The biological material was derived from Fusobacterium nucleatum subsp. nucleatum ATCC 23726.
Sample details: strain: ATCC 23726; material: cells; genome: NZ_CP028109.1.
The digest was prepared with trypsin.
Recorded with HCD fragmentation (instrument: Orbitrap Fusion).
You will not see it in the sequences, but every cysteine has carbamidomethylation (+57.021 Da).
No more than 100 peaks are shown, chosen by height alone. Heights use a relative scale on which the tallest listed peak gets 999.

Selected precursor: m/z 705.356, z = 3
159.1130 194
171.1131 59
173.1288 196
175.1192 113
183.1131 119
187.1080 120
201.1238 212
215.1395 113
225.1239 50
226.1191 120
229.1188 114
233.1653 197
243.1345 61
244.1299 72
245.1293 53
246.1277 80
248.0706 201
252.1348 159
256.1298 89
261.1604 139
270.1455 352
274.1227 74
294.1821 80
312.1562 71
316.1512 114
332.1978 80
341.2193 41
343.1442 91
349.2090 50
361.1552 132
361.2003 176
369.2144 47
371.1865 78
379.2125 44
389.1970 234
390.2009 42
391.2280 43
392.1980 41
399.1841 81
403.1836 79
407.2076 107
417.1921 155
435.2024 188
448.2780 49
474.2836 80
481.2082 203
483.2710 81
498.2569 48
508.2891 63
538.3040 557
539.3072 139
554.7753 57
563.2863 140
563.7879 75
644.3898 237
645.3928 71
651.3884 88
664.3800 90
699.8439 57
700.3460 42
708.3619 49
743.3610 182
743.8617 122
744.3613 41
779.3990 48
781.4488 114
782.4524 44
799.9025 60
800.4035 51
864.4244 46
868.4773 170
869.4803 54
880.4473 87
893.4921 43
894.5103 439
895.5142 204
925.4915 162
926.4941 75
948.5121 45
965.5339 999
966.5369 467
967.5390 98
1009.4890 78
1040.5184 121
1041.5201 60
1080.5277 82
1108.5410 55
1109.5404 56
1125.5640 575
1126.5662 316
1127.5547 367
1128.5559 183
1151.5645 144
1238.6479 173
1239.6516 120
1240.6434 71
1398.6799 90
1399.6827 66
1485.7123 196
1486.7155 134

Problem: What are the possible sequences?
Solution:
#1 LSSVEISCICPSHGLIWR [99%]

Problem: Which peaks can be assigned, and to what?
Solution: 159.1130 is int SV-CO, 171.1131 is int GL, 173.1288 is a2, 175.1192 is y1, 183.1131 is b2-H2O, 187.1080 is int SV, 201.1238 is b2, 215.1395 is int EI-CO, 225.1239 is int EI-H2O, 229.1188 is int VE, 243.1345 is int EI, 246.1277 is int CI-CO, 248.0706 is int SC, 270.1455 is b3-H2O, 274.1227 is int CI, 316.1512 is int SVE, 343.1442 is int ISC-H2O, 361.1552 is int ISC, 361.2003 is y2, 369.2144 is b4-H2O, 391.2280 is y6 2+, 403.1836 is int SSVE, 474.2836 is y3, 483.2710 is y8 2+, 498.2569 is b5-H2O, 554.7753 is y9-NH3 2+, 563.2863 is y9 2+, 563.7879 is y9 2+ 13C, 644.3898 is y5, 645.3928 is y5 13C, 699.8439 is y11 2+, 700.3460 is y11 2+ 13C, 743.3610 is y12 2+, 743.8617 is y12 2+ 13C, 744.3613 is y12 2+ 13C2, 781.4488 is y6, 782.4524 is y6 13C, 799.9025 is y13 2+, 800.4035 is y13 2+ 13C, 864.4244 is y14 2+, 868.4773 is y7, 869.4803 is y7 13C, 948.5121 is y8-NH3, 965.5339 is y8, 966.5369 is y8 13C, 967.5390 is y8 13C2, 1108.5410 is y9-NH3, 1109.5404 is y9-NH3 13C, 1125.5640 is y9, 1126.5662 is y9 13C, 1238.6479 is y10, 1239.6516 is y10 13C, 1398.6799 is y11, 1399.6827 is y11 13C, 1485.7123 is y12, 1486.7155 is y12 13C